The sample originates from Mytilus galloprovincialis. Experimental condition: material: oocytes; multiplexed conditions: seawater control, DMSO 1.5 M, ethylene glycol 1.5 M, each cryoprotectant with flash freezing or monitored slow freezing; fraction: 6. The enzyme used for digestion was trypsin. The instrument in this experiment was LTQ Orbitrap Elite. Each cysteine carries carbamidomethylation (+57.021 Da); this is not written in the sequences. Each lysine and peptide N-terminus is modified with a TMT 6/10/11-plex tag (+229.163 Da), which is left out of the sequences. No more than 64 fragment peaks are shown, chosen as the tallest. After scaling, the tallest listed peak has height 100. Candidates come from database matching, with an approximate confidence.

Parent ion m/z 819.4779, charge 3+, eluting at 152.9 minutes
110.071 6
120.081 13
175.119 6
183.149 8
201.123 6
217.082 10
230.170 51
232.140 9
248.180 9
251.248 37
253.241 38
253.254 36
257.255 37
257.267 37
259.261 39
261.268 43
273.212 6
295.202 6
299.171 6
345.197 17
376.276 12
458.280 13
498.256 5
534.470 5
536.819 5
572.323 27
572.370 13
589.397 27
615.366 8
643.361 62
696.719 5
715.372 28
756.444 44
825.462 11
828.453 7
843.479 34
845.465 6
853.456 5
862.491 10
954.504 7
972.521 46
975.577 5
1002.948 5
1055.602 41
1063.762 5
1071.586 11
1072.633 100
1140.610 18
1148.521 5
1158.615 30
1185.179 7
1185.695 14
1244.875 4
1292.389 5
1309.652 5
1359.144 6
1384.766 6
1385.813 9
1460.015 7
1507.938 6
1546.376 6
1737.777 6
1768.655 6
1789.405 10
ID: DLNALSEVSIIPITGDGRK, 0.99
Modifications: only the fixed ones
Calculated monoisotopic mass: 2455.4052 Da
Precursor error: +2.7 ppm
Intensity explained: 56%
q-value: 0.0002
Protein match: Solute carrier family 26, member 5 (MGAL_10B073175, A0A8B6BRP8)
Position in protein: 633-651
Measured neutral mass: 2455.412 Da
Annotated peaks:
- 201.123: internal LS
- 217.082: internal SE
- 230.170: intact tag
- 295.202: y3²⁺
- 299.171: internal LNA
- 345.197: b1
- 376.276: y1
- 458.280: b2
- 536.819: y8²⁺
- 572.323: b3
- 572.370: y3-NH3
- 589.397: y3
- 615.366: a4
- 643.361: b4
- 756.444: b5
- 825.462: b6-H2O
- 843.479: b6
- 845.465: y6-NH3
- 862.491: y6
- 954.504: b7-H2O
- 972.521: b7
- 975.577: y7
- 1055.602: y8-NH3
- 1071.586: b8
- 1072.633: y8
- 1140.610: b9-H2O
- 1158.615: b9